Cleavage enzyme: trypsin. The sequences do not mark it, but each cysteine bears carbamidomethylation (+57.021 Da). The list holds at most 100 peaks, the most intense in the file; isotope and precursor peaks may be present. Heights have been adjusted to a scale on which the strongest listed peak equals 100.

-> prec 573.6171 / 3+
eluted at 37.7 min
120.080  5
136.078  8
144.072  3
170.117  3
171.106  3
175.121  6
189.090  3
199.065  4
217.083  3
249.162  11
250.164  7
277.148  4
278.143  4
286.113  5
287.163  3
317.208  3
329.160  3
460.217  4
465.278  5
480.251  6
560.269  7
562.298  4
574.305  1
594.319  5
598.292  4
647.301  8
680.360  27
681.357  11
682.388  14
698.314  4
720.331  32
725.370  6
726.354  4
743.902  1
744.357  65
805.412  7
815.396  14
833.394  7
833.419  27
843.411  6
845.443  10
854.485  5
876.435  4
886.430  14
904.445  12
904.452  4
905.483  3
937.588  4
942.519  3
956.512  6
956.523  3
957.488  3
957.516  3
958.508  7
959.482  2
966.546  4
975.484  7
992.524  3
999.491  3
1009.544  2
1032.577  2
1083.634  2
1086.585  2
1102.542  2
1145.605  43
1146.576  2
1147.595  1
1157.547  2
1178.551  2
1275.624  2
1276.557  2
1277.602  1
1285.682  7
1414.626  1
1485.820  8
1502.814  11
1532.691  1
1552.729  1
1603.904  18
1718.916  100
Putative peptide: ERGTEFLAAPSSYYK - secure, 99%
Error: -1.0 ppm | Cleavages seen: 8 of 14 | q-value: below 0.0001 | Measured neutral mass: 1717.829 Da | Stretches of unproven order: E1-T4, S12-K15
Peak labels: y_4 = 560.269, y_5 = 647.301, y_6 = 744.357, y_7 = 815.396, y_8 = 886.430, y_10 = 1146.576, y_11 = 1275.624, b_6 = 720.331, b_7 = 833.419, b_8 = 904.452, b_9 = 975.484, y_6-H2O = 726.354, b_9-H2O = 957.488, Imm-F = 120.080, Imm-Y = 136.078